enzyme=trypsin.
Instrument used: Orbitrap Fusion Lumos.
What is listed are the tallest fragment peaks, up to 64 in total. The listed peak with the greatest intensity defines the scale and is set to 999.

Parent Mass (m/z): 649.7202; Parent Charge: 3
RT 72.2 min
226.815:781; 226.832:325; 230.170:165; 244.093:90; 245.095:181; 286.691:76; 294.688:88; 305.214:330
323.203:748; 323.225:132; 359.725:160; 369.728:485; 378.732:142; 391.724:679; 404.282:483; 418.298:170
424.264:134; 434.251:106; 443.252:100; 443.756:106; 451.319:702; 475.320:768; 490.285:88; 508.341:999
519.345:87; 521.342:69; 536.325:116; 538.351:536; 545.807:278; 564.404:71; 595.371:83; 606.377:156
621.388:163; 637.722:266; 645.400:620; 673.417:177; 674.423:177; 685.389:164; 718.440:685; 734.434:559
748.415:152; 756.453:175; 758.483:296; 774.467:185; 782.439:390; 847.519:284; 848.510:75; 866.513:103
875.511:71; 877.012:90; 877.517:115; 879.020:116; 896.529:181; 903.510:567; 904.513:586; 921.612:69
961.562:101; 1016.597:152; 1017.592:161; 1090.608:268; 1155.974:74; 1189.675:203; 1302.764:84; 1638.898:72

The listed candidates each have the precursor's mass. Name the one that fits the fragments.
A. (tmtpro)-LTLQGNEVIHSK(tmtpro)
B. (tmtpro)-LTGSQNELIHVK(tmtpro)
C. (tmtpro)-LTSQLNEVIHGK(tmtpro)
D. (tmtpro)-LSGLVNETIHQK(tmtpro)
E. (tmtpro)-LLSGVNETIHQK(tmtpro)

The answer is C. Matching b and y ions: 5 for A, 3 for B, 14 for C, 3 for D and 3 for E.

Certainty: confident
Assigned peaks: 305.214 (whole tag) | 323.203 (y(3)++) | 418.298 (b(1)) | 451.319 (y(1)) | 508.341 (y(2)) | 519.345 (b(2)) | 606.377 (b(3)) | 645.400 (y(3)) | 734.434 (b(4)) | 758.483 (y(4)) | 847.519 (b(5)) | 961.562 (b(6)) | 1090.608 (b(7)) | 1189.675 (b(8)) | 1302.764 (b(9))
Further peaks fit a co-eluting peptide: (tmtpro)-VAPTTELFPM(ox)SK(tmtpro) [z=3] - 475.320 (b(2)) | 538.351 (y(2)) | 673.417 (b(4)) | 685.389 (y(3)) | 774.467 (b(5)) | 782.439 (y(4)) | 903.510 (b(6)) | 1016.597 (b(7))